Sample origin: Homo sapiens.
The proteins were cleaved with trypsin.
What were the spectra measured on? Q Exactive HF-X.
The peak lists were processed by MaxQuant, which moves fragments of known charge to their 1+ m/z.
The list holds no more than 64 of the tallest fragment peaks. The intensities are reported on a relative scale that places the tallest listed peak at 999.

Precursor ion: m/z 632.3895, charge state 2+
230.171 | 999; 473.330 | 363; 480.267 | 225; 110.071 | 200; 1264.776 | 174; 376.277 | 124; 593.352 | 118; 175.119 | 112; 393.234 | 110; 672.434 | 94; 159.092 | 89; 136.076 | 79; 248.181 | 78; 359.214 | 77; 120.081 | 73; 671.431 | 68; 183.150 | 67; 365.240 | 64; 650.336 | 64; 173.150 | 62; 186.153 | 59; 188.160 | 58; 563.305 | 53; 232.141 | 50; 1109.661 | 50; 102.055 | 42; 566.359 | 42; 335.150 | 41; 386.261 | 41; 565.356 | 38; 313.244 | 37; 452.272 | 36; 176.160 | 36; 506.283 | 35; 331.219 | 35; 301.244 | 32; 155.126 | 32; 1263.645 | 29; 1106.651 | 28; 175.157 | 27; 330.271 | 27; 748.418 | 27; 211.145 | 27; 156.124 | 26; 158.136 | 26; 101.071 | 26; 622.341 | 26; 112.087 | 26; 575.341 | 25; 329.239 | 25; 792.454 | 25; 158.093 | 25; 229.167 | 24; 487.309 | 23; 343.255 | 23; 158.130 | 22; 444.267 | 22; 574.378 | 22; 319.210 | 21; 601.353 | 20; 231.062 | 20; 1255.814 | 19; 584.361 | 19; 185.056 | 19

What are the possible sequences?
[+229.1629]-YSLPTPK[+229.1629], probability 99%

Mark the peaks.
tag ion 230.171, y2 473.330, b2 480.267, y1 376.277, b3 593.352, b1 393.234, imm. Y 136.076, y4 671.431, a1 365.240, a3 565.356, a2 452.272, b3-H2O 575.341, y3 574.378